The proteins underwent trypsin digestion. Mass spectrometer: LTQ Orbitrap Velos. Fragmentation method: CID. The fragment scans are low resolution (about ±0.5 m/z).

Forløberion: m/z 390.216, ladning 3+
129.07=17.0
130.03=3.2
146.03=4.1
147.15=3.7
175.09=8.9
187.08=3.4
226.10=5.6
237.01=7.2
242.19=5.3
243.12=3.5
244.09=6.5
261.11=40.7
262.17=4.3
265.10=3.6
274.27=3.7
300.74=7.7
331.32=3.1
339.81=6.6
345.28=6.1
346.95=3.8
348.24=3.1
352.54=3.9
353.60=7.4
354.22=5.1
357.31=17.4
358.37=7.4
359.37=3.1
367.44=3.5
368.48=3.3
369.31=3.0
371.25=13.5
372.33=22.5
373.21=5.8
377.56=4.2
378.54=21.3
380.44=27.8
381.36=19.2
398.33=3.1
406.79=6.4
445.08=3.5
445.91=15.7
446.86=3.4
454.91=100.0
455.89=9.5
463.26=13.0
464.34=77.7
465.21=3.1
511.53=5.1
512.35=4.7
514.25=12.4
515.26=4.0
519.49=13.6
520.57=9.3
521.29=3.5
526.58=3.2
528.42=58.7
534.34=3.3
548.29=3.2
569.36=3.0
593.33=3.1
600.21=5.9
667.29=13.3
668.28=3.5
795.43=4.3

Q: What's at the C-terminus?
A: Lysine, written K.

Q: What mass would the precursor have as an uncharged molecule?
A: The expression (m/z − 1.00728) × 3 evaluates to 1167.626 Da.

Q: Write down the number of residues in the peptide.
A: Its length is 10 residues.

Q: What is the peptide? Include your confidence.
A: IKDVLHSDNK
Confidence: 99%

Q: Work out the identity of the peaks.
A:
  129.07 y1-H2O
  242.19 b2
  261.11 y2
  300.74 y5^2+
  357.31 y6^2+ or b3
  406.79 y7^2+
  445.91 b8-H2O^2+
  454.91 b8^2+
  463.26 y4
  464.34 y8^2+
  519.49 y9-H2O^2+
  528.42 y9^2+
  569.36 b5
  600.21 y5

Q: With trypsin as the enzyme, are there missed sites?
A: It contains 1, located after K2.

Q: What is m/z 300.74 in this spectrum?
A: The ion at m/z 300.74 is y5^2+, corresponding to the last 5 residues (HSDNK), charge 2+.

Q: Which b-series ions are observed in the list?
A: b2, b5 and b8.